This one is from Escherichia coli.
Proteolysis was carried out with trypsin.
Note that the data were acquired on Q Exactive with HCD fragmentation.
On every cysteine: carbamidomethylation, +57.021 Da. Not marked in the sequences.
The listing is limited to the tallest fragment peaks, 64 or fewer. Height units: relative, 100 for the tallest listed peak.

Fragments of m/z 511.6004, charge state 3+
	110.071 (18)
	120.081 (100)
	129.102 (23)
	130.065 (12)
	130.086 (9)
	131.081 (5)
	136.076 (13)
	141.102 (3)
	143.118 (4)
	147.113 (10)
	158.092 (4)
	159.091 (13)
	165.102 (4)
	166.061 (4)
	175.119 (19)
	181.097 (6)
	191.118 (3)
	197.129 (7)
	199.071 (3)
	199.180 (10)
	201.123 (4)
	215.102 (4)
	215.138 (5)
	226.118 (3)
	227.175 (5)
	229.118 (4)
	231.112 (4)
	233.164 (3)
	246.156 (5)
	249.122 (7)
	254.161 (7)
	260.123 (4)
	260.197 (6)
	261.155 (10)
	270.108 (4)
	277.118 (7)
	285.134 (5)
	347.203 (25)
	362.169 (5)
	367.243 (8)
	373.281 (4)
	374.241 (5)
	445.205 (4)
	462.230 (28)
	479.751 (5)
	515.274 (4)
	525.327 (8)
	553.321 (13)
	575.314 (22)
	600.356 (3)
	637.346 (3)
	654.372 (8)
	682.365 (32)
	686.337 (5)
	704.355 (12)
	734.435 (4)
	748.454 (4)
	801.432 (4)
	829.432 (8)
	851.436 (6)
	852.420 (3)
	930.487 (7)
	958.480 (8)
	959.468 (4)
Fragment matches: 175.119 [y1 +R]; 246.156 [y2 +A]; 347.203 [y3 +T]; 462.230 [y4 +D]; 575.314 [y5 +I]; 704.355 [y6 +E]; 254.161 [b2 +RP]; 367.243 [b3 +L]; 553.321 [b4 +W]; 682.365 [b5 +E]; 829.432 [b6 +F]; 958.480 [b7 +E]; 158.092 [y1-NH3]; 165.102 [y3-H2O^2+]; 445.205 [y4-NH3]; 525.327 [a4]; 654.372 [a5]; 930.487 [a7]; 201.123 [int(ID-CO)]; 229.118 [int(ID)]; 249.122 [int(EF-CO)]; 277.118 [int(EF)]; 120.081 [F immonium]; 159.091 [W immonium]
Proposed sequence: RPLWEFEIDTAR
Assignment confidence: 99%
Mods: none
Formula: C70H105N19O20
Precursor error: +0.7 ppm
Bonds covered: 10 of 11
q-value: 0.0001
Protein match: DNA mismatch repair protein MutS (mutS, Q9S6P8)
Organism: Escherichia coli
Neutral mass: 1531.779 Da